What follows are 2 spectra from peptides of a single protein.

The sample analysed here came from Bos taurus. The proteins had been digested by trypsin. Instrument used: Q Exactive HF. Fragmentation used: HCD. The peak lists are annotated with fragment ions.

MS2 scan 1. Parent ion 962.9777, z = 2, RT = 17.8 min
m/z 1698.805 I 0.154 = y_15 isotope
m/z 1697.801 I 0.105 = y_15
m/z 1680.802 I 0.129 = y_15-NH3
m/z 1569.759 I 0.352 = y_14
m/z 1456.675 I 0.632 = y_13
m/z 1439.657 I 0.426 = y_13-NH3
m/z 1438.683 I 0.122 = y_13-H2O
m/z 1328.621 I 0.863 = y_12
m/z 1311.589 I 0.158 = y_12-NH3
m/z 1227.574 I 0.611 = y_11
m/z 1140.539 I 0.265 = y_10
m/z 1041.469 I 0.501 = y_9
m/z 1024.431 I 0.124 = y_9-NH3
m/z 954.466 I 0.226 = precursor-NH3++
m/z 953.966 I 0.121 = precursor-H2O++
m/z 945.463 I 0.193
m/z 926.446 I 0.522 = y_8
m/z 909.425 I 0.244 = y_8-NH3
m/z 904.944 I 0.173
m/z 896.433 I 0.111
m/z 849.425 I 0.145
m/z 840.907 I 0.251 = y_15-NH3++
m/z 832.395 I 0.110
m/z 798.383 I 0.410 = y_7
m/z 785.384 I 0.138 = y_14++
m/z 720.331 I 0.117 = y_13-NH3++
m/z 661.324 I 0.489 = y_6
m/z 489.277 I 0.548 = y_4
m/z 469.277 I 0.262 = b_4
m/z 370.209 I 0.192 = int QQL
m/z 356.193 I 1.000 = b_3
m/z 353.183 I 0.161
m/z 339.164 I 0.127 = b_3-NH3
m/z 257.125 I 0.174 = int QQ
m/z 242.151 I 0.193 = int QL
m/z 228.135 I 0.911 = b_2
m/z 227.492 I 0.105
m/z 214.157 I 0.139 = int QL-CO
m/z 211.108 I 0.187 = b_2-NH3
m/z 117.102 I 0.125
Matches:
1. VQQLQTSVDQHGDSLRN | almost certain

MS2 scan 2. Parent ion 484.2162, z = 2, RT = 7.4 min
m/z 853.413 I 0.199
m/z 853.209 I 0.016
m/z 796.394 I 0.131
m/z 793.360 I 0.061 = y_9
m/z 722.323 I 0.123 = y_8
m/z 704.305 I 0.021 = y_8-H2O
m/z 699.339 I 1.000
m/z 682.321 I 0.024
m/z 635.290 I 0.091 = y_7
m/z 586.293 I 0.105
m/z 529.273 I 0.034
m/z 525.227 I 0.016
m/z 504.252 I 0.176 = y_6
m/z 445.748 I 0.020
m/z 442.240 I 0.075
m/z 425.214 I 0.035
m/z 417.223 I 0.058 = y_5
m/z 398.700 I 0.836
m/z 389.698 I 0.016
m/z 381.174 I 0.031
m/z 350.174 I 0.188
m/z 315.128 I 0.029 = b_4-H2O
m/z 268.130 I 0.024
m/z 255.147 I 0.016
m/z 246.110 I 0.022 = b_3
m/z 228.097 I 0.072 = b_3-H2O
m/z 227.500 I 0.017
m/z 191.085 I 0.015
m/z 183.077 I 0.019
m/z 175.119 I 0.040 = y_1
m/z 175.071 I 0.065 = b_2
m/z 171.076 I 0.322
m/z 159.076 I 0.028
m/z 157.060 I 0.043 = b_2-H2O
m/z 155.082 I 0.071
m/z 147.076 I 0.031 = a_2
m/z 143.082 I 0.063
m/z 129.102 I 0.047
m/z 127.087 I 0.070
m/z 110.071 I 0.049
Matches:
1. SSASMSGGAGR | almost certain

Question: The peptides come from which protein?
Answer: KRT4 protein (KRT4, A4IFP2).

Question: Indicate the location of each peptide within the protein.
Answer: SSASMSGGAGR (31-41), VQQLQTSVDQHGDSLRN (344-360).

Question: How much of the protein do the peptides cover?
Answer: The peptides cover 28 of the 549 residues, i.e. 5%.